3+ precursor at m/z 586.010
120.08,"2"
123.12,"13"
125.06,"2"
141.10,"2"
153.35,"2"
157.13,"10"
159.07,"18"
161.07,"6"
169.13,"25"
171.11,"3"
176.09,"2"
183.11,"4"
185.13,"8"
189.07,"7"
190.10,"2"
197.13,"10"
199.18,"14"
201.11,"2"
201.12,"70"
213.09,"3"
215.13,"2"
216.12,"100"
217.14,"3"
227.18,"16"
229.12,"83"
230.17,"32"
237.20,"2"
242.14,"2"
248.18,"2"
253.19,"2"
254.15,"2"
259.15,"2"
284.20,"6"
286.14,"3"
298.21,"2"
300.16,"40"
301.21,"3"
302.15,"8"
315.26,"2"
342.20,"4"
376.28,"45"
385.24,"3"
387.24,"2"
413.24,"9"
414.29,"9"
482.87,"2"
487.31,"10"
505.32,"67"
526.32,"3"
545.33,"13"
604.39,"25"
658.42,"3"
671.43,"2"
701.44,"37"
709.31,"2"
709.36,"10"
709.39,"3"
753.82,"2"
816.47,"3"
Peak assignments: y1 (376.28) | y2 (505.32) | y3 (604.39) | y4 (701.44) | y5 (816.47) | b2 (229.12) | b3 (300.16) | b4 (413.24) | b5 (526.32) | y2-H2O (487.31) | a2 (201.12) | a4 (385.24) | int LA-CO (157.13) | int GM-CO (161.07) | int PV-CO (169.13) | int LG (171.11) | int LA (185.13) | int GM (189.07) | int PV (197.13) | int IL-CO (199.18) | int DP (213.09) | int IL (227.18) | int LLG (284.20) | int LAI (298.21) | int LGM (302.15) | whole tag (230.17)
Assignment: DLAILLGMLDPVEK[+229.1629] (99%)
Modifications: a TMT 6/10/11-plex tag on K14
Molecular formula: C77[13C]4H139N16[15N]O23S
Calculated mass: 1755.0055 Da
Intensity explained: 70%
Bond coverage: 9 of 13
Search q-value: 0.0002
Species: Mus musculus
Precursor neutral mass: 1755.008 Da
Residues whose order the peaks leave open: D1-L2, L6-L9

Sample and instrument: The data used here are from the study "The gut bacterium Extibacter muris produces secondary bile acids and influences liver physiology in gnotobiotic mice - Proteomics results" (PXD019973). organism=Mus musculus. Experimental condition: material: liver. Cleaved with trypsin. Mass spectrometer: Q Exactive HF.